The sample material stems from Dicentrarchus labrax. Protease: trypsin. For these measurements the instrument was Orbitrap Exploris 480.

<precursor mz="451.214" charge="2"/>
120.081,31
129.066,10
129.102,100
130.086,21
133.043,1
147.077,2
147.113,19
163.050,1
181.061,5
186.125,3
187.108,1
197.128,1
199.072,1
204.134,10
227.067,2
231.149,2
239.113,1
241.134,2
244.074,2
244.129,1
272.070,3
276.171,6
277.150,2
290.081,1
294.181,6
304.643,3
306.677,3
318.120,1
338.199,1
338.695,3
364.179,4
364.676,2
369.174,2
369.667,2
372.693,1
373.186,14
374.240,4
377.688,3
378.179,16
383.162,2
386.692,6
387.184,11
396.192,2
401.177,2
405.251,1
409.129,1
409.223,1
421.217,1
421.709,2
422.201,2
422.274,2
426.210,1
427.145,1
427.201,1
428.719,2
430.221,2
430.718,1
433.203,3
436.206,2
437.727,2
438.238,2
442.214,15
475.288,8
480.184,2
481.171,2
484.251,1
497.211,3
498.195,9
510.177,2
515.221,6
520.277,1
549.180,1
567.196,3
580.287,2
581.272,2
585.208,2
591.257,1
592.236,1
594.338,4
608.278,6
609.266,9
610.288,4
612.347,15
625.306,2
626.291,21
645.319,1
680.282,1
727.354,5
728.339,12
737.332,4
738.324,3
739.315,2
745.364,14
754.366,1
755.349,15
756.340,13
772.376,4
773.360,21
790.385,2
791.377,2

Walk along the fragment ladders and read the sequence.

With m/z 451.214 and charge 2+, the precursor has a neutral mass of 900.413 Da.

Reading the y ions from the C-terminus, with water plus a proton (19.018) as the start:
y1 147.113: +128.095 = K
y2 204.134: +57.021 = G
y4 374.240: +170.106 = a gap that could be A + V, or G + L/I
y5 475.288: +101.048 = T
y6 612.347: +137.059 = H
y7 772.376: +160.029 = C(+57.02)
Remainder from the last y ion to MH+: 129.04 = tentatively E

b series from the N-terminal end, starting value H+ (1.007):
b2 290.081: +289.074 = a gap that could be C(+57.02) + E
b3 427.145: +137.064 = H
b5 585.208: +158.063 = a gap that could be A + S, or G + T
How far from the last b ion to MH+ minus water? 298.20 = unidentified residues

Joining the ladders at b 585.208 and y 374.240: 57.02 = G
Joining the ladders at b 585.208 and y 204.134: 113.09 = L/I

What the steps support is [129.04 Da]C[Carbamidomethyl]HTGLGK; they leave the rest open. I and L are not distinguished.

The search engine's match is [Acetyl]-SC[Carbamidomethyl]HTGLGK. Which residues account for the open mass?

[Acetyl]-S accounts for the 129.04 gap (calc. 129.043).
Peptide mass: 900.412 Da (calculated).

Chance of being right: 0.85
Interpreted peaks: 129.102 is y1-H2O | 130.086 is y1-NH3 | 133.043 is immonium C(cam) | 147.113 is y1 | 186.125 is y2-H2O | 187.108 is y2-NH3 | 204.134 is y2 | 272.070 is b2-H2O | 290.081 is b2 | 306.677 is y6^2 | 374.240 is y4 | 377.688 is y7-H2O^2 | 378.179 is y7-NH3^2 | 386.692 is y7^2 | 409.129 is b3-H2O | 409.223 is internal HTGL | 427.145 is b3 | 475.288 is y5 | 510.177 is b4-H2O | 567.196 is b5-H2O | 585.208 is b5 | 594.338 is y6-H2O | 612.347 is y6 | 680.282 is b6-H2O | 754.366 is y7-H2O | 755.349 is y7-NH3 | 772.376 is y7